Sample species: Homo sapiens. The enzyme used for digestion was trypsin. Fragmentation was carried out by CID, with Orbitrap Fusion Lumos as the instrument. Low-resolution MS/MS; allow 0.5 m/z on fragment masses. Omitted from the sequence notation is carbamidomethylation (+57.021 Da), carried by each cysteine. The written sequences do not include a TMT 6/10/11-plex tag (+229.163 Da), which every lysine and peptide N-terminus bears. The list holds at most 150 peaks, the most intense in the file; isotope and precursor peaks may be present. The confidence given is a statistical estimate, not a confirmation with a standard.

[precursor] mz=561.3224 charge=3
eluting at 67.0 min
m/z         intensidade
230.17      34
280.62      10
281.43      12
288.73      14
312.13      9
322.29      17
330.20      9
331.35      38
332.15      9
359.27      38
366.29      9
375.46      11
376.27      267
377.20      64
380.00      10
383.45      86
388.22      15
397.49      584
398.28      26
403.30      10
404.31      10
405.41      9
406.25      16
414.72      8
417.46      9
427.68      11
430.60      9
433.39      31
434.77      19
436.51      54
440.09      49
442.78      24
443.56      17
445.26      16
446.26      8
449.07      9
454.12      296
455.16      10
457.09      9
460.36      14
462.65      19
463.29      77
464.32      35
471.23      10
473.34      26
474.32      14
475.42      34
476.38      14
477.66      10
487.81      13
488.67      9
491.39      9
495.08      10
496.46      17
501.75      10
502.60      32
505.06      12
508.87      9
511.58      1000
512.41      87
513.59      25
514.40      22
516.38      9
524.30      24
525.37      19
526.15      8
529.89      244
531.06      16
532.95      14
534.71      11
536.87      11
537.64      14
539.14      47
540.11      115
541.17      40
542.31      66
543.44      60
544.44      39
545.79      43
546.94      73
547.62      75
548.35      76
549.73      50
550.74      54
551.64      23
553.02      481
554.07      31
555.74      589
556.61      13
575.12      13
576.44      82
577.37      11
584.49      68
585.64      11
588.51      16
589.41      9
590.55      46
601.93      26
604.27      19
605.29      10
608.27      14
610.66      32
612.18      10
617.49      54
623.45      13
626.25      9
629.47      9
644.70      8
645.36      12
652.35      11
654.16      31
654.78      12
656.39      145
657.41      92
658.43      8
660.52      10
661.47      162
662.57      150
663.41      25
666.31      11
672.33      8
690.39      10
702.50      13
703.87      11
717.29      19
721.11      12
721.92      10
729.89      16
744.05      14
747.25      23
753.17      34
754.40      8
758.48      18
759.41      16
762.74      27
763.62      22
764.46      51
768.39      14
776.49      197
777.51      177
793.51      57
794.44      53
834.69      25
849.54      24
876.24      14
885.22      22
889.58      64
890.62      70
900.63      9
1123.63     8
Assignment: EPSLHLDTPSK
Reliability: high, 99%
PTMs: only the fixed ones
Mass error: +0.1 ppm
Backbone bonds with an ion: 6 of 10
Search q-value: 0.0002
Source protein: DNA topoisomerase 2-binding protein 1 (TOPBP1, Q92547)
Residues: 815-825
Neutral mass: 1680.945 Da
Order taken from the database: E1-L4, T8-P9
Explained peaks:
- 376.27: y1+
- 377.20: y1+ 13C
- 397.49: b5++
- 454.12: b6++
- 463.29: y2+
- 511.58: b7++
- 553.02: b8-H2O++
- 555.74: precursor-H2O+++
- 656.39: b4+
- 661.47: y4+
- 776.49: y5+
- 793.51: b5+
- 889.58: y6+